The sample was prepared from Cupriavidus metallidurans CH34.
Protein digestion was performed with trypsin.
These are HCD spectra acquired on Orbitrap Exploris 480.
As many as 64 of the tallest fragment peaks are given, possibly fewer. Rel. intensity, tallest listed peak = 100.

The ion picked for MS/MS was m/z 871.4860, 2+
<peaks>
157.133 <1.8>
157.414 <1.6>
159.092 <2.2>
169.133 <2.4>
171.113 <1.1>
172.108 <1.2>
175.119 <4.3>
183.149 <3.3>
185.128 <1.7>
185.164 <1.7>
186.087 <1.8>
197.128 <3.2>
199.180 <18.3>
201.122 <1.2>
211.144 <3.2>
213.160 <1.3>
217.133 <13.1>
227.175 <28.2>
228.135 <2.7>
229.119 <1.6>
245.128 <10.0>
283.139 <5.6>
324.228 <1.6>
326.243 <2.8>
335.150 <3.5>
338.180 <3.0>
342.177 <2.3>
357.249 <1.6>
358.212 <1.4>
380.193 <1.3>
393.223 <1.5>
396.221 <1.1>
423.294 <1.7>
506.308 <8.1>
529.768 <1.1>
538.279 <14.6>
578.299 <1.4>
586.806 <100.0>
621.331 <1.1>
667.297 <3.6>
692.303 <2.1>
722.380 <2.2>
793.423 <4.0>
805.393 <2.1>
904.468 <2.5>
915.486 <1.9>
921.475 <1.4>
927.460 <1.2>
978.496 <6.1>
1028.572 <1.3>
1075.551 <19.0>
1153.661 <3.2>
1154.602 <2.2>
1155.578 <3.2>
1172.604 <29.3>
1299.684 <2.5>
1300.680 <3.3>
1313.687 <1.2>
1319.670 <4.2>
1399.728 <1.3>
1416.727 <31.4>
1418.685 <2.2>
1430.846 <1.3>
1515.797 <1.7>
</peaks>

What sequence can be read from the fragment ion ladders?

The precursor is at m/z 871.4860, its charge is 2+, and its neutral mass is 1740.957 Da.

y ladder as read from the C-terminus, with water plus a proton (19.018) as the base:
y1 175.119: +156.101 = R
y3 393.223: +218.104 = perhaps A + F (order unknown)
y4 506.308: +113.085 = L/I
y5 621.331: +115.023 = D
y6 722.380: +101.049 = T
y7 793.423: +71.043 = A
y8 921.475: +128.052 = Q
y9 978.496: +57.021 = G
y10 1075.551: +97.055 = P
y11 1172.604: +97.053 = P
y12 1319.670: +147.066 = F
y13 1416.727: +97.057 = P
y14 1515.797: +99.070 = V
Delta mass, final y ion to intact peptide (MH+): 226.17 = a gap consistent with L/I + L/I

The b ladder begins at 1.007 (a proton) and is read from the N-terminus:
b2 227.175: +226.168 = a gap consistent with L/I + L/I
b3 326.243: +99.068 = V
b4 423.294: +97.051 = P

From these steps alone: [226.168]VPFPPGQATDL[218.104]R. Read L as L or I.

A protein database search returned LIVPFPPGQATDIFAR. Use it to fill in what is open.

226.168 Da is LI, whose residues add up to 226.168.
218.104 Da is FA, whose residues add up to 218.106.
Peptide mass: 1740.956 Da (calculated).

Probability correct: 99%
Peak annotations: 169.133 int. VP-CO, 175.119 y1, 185.164 int. IV-CO, 186.087 int. GQ, 197.128 int. VP, 199.180 a2, 201.122 int. DI-CO, 213.160 int. IV, 217.133 int. PF-CO, 227.175 b2, 229.119 int. DI, 245.128 int. PF, 283.139 int. PGQ, 326.243 b3, 380.193 int. PPGQ, 393.223 y3, 423.294 b4, 506.308 y4, 529.768 y10-NH3(2+), 538.279 y10(2+), 586.806 y11(2+), 621.331 y5, 722.380 y6, 793.423 y7, 921.475 y8, 978.496 y9, 1075.551 y10, 1154.602 y11-H2O, 1155.578 y11-NH3, 1172.604 y11, 1319.670 y12, 1416.727 y13, 1515.797 y14